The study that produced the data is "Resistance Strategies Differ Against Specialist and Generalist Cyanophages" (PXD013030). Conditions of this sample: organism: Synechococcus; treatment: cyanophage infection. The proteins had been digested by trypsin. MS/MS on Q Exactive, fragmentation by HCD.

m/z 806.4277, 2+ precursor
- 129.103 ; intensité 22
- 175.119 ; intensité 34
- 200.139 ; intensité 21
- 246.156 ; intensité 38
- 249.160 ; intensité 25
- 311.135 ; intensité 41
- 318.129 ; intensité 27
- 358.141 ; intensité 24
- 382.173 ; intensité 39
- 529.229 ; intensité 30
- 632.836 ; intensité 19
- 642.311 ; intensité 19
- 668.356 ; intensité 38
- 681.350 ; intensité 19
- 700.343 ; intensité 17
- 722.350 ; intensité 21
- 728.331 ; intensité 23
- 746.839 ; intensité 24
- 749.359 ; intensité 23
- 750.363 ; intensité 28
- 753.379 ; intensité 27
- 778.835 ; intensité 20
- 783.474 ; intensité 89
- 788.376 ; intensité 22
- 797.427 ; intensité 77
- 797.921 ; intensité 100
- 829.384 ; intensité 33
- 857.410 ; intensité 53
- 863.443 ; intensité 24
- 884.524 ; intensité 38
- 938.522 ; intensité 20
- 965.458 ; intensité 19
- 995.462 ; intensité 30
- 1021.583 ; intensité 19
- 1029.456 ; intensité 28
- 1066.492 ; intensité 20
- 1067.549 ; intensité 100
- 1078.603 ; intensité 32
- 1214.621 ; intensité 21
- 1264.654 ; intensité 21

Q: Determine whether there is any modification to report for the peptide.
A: The answer is no.

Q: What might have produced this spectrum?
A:
* YLADAGHTPIVVEAR - 0.99

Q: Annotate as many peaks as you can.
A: y1 at 175.12, y2 at 246.16, a2 at 249.16, y12(2+) at 632.84, y13(2+) at 668.36, a7 at 700.34, b7 at 728.33, y7 at 783.47, precursor-H2O(2+) at 797.43, precursor-NH3(2+) at 797.92, b8 at 829.38, y8 at 884.52, y9 at 1021.58, y10 at 1078.60, y12 at 1264.65